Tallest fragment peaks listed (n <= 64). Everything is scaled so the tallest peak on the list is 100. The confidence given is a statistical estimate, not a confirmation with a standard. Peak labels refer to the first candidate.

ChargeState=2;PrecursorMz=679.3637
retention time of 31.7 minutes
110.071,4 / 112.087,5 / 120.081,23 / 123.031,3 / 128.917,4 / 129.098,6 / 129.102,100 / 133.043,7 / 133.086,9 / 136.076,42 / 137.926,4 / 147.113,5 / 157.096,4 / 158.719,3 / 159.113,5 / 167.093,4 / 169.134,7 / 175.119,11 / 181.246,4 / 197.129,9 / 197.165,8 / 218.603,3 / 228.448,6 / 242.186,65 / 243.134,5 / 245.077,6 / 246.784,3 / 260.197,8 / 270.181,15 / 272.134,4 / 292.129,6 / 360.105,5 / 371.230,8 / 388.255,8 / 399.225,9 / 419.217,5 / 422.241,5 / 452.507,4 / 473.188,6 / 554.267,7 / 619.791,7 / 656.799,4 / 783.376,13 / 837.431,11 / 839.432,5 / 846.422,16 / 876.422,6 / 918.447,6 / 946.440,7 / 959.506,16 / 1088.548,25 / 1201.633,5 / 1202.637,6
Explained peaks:
129.102,a1
147.113,y1
157.096,b1
242.186,a2
243.134,int(LE)
245.077,int(DE)
260.197,y2
270.181,b2
360.105,int(DDE)
371.230,a3
388.255,y3
399.225,b3
473.188,int(ELDD)
846.422,y7
959.506,y8
1088.548,y9
1201.633,y10
1202.637,y10 isotope
Candidate sequences:
1) [+57.0215]-VLELDDEVQIK, 0.85
Mods: carbamidomethylation on the N-terminus | Monoisotopic mass: 1356.7137 Da | Explained intensity: 55% | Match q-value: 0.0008 | Neutral mass: 1356.713 Da

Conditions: Proteins were proteolysed with trypsin. Recorded on Q Exactive.